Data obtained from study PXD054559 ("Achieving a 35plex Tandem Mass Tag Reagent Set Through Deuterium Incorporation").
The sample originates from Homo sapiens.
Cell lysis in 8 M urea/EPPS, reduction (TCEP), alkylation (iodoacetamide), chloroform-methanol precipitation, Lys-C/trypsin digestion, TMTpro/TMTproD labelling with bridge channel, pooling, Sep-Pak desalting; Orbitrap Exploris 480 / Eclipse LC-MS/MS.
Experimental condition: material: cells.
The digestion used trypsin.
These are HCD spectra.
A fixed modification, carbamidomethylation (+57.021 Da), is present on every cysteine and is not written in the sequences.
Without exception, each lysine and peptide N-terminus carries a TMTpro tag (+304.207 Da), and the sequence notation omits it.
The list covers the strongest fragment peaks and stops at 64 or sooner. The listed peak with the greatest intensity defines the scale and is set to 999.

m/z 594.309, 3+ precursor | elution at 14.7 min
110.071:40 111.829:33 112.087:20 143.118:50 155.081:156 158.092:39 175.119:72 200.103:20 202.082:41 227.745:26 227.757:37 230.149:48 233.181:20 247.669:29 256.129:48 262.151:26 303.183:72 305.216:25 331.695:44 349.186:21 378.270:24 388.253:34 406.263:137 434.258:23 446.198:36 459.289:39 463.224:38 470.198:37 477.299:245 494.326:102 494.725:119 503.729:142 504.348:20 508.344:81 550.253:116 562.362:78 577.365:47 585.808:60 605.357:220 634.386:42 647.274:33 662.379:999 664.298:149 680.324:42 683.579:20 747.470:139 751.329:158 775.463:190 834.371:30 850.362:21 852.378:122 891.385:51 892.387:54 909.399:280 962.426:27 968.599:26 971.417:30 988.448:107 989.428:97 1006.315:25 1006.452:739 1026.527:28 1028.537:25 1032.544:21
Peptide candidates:
  TAQGLPGTSNSNSSR - 0.99
Chemical formula: C65[13C]7H122N22[15N]2O28 | Theoretical neutral mass: 1779.9036 Da | Observed mass: 1779.905 Da
What each peak is:
| m/z | ion |
|---|---|
| 112.087 | imm R-NH3 |
| 155.081 | internal PG |
| 158.092 | y1-NH3 |
| 175.119 | y1 |
| 200.103 | internal AQ |
| 202.082 | internal SN |
| 256.129 | internal PGT |
| 262.151 | y2 |
| 305.216 | whole tag |
| 349.186 | y3 |
| 378.270 | a1 |
| 406.263 | b1 |
| 446.198 | y4-NH3 |
| 459.289 | b2-H2O |
| 463.224 | y4 |
| 477.299 | b2 |
| 494.725 | y10-H2O^2 |
| 503.729 | y10^2 |
| 550.253 | y5 |
| 577.365 | a3 |
| 605.357 | b3 |
| 634.386 | a4 |
| 647.274 | y6-NH3 |
| 662.379 | b4 |
| 664.298 | y6 |
| 747.470 | a5 |
| 751.329 | y7 |
| 775.463 | b5 |
| 834.371 | y8-H2O |
| 852.378 | y8 |
| 891.385 | y9-H2O |
| 892.387 | y9-H2O 13C |
| 909.399 | y9 |
| 988.448 | y10-H2O |
| 989.428 | y10-NH3 |
| 1006.452 | y10 |